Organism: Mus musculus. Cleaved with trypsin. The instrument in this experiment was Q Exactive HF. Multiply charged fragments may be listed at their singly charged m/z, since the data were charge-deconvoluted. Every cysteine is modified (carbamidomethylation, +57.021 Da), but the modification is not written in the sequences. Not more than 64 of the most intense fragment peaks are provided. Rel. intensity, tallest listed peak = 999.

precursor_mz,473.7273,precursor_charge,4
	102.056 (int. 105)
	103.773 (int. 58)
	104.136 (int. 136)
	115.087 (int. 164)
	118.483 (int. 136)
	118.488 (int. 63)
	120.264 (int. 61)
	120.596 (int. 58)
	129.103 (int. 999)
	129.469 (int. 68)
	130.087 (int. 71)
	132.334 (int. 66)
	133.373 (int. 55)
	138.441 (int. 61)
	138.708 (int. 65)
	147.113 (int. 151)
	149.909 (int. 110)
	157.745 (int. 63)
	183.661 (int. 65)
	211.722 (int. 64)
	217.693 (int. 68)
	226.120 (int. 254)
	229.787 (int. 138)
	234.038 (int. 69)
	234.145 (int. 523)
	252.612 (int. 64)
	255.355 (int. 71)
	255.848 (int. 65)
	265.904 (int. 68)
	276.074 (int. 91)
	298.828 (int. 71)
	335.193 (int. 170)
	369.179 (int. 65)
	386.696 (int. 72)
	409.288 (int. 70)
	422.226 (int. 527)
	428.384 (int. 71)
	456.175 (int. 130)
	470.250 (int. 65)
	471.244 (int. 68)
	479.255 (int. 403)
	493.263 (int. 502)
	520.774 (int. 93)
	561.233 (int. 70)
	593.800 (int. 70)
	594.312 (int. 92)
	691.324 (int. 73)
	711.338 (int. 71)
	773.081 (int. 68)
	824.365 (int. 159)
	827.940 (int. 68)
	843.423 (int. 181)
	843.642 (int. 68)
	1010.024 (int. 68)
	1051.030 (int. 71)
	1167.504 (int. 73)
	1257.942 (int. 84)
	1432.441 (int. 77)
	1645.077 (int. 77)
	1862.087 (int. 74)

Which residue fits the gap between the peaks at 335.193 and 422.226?
Observed 87.033, residue mass 87.032, matched to serine (S).

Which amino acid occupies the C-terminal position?
Lysine, i.e. K.

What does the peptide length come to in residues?
The peptide is 17 residues long.

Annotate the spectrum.
147.113 y1 +K; 234.145 y2 +S; 335.193 y3 +T; 422.226 y4 +S; 493.263 y5 +A; 594.312 y6 +T; 824.365 y8 +DD; 843.423 b7; 129.103 y1-H2O; 130.087 y1-NH3; 691.324 y7-H2O; 456.175 internal PQDD; 102.056 imm E

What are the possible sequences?
AKKQEEEPQDDTASTSK
Match probability: 0.99

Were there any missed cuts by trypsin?
No cut occurred after K2 and K3, so the count is 2.

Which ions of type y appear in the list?
y1, y2, y3, y4, y5, y6 and y8.

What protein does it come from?
Nucleolar RNA helicase 2 (Ddx21, Q9JIK5), residues 76 to 92.